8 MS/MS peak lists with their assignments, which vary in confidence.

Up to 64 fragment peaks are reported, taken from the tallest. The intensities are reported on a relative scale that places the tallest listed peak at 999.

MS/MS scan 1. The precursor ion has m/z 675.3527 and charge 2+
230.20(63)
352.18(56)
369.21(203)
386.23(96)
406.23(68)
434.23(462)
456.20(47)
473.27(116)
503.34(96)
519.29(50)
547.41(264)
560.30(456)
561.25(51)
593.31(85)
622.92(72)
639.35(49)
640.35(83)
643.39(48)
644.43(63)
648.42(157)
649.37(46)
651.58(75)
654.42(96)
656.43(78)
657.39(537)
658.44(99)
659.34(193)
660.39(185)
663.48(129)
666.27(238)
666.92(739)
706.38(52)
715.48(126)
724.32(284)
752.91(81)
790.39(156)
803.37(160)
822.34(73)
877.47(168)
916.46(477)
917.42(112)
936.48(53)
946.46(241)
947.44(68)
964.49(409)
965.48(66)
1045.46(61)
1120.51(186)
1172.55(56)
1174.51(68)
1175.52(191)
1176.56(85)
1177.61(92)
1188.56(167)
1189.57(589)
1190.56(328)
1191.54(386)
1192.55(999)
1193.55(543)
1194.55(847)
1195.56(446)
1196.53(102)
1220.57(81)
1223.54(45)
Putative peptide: (+304.21)-EIENSSPNR 99%
Mods: a TMTpro tag on the N-terminus; Matched intensity: 36%; Protein match: Terminal uridylyltransferase 4 (TUT4, Q5TAX3); Location: 44-52
Peaks accounted for: 916.46 is y8; 434.23 is b1; 560.30 is y5; 964.49 is b6; 547.41 is b2; 946.46 is b6-H2O; 666.27 is prec-H2O++; 369.21 is y3-NH3; 659.34 is b3-NH3; 1175.52 is b8; 877.47 is b5; 803.37 is y7; 648.42 is a3; 790.39 is b4; 473.27 is y4; 917.42 is y8 M+1; 386.23 is y3; 1176.56 is b8 M+1; 656.43 is y6-H2O; 406.23 is a1; 965.48 is b6 M+1; 936.48 is a6; 561.25 is y5 M+1; 519.29 is a2; 456.20 is y4-NH3

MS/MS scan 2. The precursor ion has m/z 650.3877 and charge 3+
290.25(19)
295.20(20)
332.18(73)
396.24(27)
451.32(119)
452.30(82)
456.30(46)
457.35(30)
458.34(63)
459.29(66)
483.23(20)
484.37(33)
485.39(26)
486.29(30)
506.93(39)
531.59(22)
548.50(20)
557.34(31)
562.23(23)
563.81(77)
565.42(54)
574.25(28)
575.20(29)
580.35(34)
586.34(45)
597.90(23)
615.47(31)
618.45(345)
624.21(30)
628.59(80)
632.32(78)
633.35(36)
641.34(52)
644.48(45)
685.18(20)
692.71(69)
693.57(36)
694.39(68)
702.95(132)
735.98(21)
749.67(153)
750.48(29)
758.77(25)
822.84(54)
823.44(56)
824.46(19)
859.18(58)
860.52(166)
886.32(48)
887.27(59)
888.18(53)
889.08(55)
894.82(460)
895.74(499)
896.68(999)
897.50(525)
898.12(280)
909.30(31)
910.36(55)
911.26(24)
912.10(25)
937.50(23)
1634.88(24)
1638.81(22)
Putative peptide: (+304.21)-FIEENK(+304.21)EK(+304.21) 90%
Mods: a TMTpro tag on the N-terminus, a TMTpro tag on K6 and a TMTpro tag on K8; Matched intensity: 13%; Protein match: Structural maintenance of chromosomes protein 4 (SMC4, Q9NTJ3); Location: 382-389
Peaks accounted for: 749.67 is y7++; 451.32 is y1; 628.59 is y5++; 563.81 is y4++; 694.39 is b3; 823.44 is b4; 565.42 is b2; 644.48 is prec-H2O+++; 506.93 is y3++; 580.35 is y2; 937.50 is b5; 824.46 is b4 M+1

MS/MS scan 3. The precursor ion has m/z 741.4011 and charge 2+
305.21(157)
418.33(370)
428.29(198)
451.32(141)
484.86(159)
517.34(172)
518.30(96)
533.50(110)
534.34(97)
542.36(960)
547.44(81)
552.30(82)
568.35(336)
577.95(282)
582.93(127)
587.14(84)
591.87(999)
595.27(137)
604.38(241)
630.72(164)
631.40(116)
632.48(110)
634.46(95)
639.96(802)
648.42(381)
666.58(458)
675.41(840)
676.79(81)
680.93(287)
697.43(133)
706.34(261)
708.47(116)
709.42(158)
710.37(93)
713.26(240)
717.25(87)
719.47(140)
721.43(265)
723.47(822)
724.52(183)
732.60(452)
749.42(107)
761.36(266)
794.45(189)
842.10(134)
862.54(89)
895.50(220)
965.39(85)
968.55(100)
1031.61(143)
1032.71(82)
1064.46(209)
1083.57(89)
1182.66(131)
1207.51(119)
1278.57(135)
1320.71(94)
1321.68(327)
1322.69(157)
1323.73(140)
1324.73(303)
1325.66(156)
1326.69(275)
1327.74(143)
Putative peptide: (+304.21)-STLDINEMVR 65%
Peaks accounted for: 732.60 is prec-H2O++; 648.42 is y5; 761.36 is y6; 721.43 is b4; 517.34 is y4-NH3

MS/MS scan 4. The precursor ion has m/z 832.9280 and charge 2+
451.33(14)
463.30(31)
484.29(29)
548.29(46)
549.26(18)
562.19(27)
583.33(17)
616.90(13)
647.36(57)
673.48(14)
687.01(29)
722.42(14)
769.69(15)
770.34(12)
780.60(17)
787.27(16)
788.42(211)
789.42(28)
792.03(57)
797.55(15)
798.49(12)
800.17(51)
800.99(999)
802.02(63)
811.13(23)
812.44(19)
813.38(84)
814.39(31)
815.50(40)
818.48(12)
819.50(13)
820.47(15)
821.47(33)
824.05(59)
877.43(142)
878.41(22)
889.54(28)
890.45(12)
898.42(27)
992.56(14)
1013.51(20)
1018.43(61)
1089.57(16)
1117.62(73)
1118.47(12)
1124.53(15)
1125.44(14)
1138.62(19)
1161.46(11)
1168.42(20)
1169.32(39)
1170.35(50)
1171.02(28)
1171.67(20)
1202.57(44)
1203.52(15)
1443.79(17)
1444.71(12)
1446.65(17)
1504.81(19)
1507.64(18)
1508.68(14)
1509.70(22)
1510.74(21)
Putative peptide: (+304.21)-GTPLDTEVPM(+15.99)ER 99%
Mods: a TMTpro tag on the N-terminus and oxidation on M10; Matched intensity: 29%; Protein match: Pyruvate carboxylase, mitochondrial (PC, P11498); Location: 819-830
Peaks accounted for: 788.42 is b5; 877.43 is y7; 1117.62 is b8; 1018.43 is b7; 824.05 is prec-H2O++; 647.36 is y5; 548.29 is y4; 1202.57 is y10; 463.30 is b2; 789.42 is b5 M+1; 889.54 is b6; 878.41 is y7 M+1; 549.26 is y4 M+1; 1203.52 is y10 M+1; 890.45 is b6 M+1; 1118.47 is b8 M+1

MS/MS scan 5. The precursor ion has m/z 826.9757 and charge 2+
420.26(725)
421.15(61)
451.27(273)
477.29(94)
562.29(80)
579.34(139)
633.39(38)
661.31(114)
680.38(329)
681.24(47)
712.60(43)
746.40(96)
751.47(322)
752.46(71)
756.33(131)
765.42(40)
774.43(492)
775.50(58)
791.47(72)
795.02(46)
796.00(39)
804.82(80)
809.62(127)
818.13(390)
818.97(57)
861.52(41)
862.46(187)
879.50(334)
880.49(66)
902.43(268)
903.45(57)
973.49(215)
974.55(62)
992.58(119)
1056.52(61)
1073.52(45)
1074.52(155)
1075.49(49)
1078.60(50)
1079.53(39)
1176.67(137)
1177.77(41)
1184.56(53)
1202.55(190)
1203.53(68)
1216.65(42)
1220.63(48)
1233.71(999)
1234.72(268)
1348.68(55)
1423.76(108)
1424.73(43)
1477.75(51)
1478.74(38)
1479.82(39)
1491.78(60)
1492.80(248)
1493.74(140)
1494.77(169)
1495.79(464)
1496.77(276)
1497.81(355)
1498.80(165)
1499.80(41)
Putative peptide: (+304.21)-DGPSIQATQK(+304.21) 99%
Mods: a TMTpro tag on the N-terminus and a TMTpro tag on K10; Matched intensity: 69%; Protein match: Transcription termination factor 2 (TTF2, Q9UNY4); Location: 297-306
Peaks accounted for: 1233.71 is y9; 420.26 is b1; 774.43 is b5; 818.13 is prec-H2O++; 879.50 is y5; 680.38 is y3; 751.47 is y4; 451.27 is y1; 902.43 is b6; 1234.72 is y9 M+1; 973.49 is b7; 1202.55 is b9; 862.46 is y5-NH3; 1074.52 is b8; 579.34 is y2; 1176.67 is y8; 756.33 is b5-H2O; 992.58 is y6; 661.31 is b4; 746.40 is a5; 477.29 is b2; 562.29 is y2-NH3; 752.46 is y4 M+1; 1203.53 is b9 M+1; 880.49 is y5 M+1; 421.15 is b1 M+1; 1056.52 is b8-H2O; 775.50 is b5 M+1; 903.45 is b6 M+1; 1184.56 is b9-H2O; 1075.49 is b8 M+1; 681.24 is y3 M+1; 1216.65 is y9-NH3; 861.52 is y5-H2O; 1177.77 is y8 M+1; 633.39 is a4

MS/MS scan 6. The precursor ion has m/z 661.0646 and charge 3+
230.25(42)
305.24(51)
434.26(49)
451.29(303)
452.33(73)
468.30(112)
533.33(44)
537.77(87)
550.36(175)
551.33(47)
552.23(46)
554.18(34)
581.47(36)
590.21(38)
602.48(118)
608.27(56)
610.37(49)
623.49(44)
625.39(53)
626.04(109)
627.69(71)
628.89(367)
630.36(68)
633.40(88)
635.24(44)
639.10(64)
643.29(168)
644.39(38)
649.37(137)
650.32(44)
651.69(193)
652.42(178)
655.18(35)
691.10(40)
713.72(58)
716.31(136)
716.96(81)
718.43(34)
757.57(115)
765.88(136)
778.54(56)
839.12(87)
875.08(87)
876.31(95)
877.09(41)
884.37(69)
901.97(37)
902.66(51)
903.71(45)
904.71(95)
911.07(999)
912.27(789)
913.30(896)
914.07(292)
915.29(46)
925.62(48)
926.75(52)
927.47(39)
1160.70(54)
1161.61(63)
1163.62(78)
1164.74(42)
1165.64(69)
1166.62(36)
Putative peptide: (+304.21)-YSSK(+304.21)EEVVK(+304.21) 90%
Mods: a TMTpro tag on the N-terminus, a TMTpro tag on K4 and a TMTpro tag on K9; Matched intensity: 19%; Protein match: Trinucleotide repeat-containing gene 6A protein (TNRC6A, Q8NDV7); Location: 1823-1831
Peaks accounted for: 451.29 is y1; 550.36 is y2; 649.37 is y3; 765.88 is b8++; 716.31 is b7++; 602.48 is b5++; 468.30 is b1; 537.77 is b4++; 452.33 is y1 M+1; 778.54 is y4; 434.26 is y1-NH3; 551.33 is y2 M+1; 650.32 is y3 M+1; 533.33 is y2-NH3

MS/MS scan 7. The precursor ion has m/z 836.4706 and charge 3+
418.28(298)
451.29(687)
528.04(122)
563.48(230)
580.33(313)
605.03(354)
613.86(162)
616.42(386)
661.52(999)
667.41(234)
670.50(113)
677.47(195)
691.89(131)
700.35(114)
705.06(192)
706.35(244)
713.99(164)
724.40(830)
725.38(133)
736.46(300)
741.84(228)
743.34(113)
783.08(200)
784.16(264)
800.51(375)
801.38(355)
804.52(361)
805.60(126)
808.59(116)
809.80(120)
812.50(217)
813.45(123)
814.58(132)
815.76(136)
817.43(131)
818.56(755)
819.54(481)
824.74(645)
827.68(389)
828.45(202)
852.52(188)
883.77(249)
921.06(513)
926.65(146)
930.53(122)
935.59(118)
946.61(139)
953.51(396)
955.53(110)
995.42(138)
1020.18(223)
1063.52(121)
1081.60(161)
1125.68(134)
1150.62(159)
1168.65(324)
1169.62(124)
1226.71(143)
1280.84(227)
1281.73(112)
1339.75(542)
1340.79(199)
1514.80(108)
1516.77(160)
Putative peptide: (+304.21)-LPTPVNQATLSQTQGSEK(+304.21) 99%
Mods: a TMTpro tag on the N-terminus and a TMTpro tag on K18; Matched intensity: 56%; Protein match: Transcriptional regulator Kaiso (ZBTB33, Q86T24); Location: 249-266
Peaks accounted for: 661.52 is b10-H2O++; 724.40 is y4; 451.29 is y1; 1339.75 is b10; 921.06 is b15++; 953.51 is y6; 616.42 is b3; 605.03 is b9-H2O++; 1168.65 is y8; 580.33 is y2; 418.28 is b1; 706.35 is y4-H2O; 667.41 is y3; 1020.18 is b17-H2O++; 812.50 is b5; 1340.79 is b10 M+1; 705.06 is b11-H2O++; 852.52 is y5; 713.99 is b11++; 613.86 is b9++; 1081.60 is y7; 1150.62 is y8-H2O; 926.65 is b6; 1226.71 is b9; 946.61 is y15++; 1125.68 is b8; 725.38 is y4 M+1; 691.89 is y10++; 1169.62 is y8 M+1; 813.45 is b5 M+1; 1063.52 is y7-H2O; 670.50 is b10++; 955.53 is b16-H2O++

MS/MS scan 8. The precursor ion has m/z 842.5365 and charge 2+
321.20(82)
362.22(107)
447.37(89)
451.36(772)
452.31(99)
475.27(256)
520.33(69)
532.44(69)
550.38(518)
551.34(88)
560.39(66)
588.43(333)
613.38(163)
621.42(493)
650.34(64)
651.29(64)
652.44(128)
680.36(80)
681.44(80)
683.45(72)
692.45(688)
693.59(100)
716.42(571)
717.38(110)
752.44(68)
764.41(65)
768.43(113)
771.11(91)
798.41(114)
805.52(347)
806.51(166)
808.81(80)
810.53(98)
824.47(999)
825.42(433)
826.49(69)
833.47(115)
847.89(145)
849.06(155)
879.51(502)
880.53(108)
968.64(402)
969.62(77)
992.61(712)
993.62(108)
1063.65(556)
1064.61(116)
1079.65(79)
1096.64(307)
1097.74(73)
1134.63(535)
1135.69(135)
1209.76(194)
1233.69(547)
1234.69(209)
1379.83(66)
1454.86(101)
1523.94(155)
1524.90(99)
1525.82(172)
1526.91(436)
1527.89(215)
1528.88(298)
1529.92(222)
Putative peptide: (+304.21)-GLLQYLAAVK(+304.21) 99%
Mods: a TMTpro tag on the N-terminus and a TMTpro tag on K10; Matched intensity: 66%; Protein match: Cytosolic carboxypeptidase 1 (AGTPBP1, Q9UPW5); Location: 998-1007
Peaks accounted for: 451.36 is y1; 992.61 is b6; 692.45 is y4; 716.42 is b4; 1063.65 is b7; 1233.69 is b9; 1134.63 is b8; 550.38 is y2; 879.51 is b5; 621.42 is y3; 968.64 is y6; 805.52 is y5; 588.43 is b3; 1096.64 is y7; 475.27 is b2; 1234.69 is b9 M+1; 1209.76 is y8; 806.51 is y5 M+1; 1135.69 is b8 M+1; 1064.61 is b7 M+1; 833.47 is prec-H2O++; 717.38 is b4 M+1; 993.62 is b6 M+1; 880.53 is b5 M+1; 362.22 is b1; 693.59 is y4 M+1; 452.31 is y1 M+1; 447.37 is a2; 551.34 is y2 M+1; 1079.65 is y7-NH3; 969.62 is y6 M+1; 1097.74 is y7 M+1; 532.44 is y2-H2O; 560.39 is a3

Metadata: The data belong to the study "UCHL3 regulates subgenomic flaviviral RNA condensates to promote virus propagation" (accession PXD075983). The sample under study is from Homo sapiens. Experimental condition: strain: HEK293; material: streptavidin pulldown of cell lysate; extract: biotinylated proteins (BASU proximity labelling, streptavidin enrichment); mixed conditions: ZIKV sfRNA-BoxB or control RNA motif, Zika virus or mock infection. Proteins were digested with trypsin. Spectra from Q Exactive HF, fragmentation method CID. Fragments were measured at unit resolution, so match them within 0.5 m/z.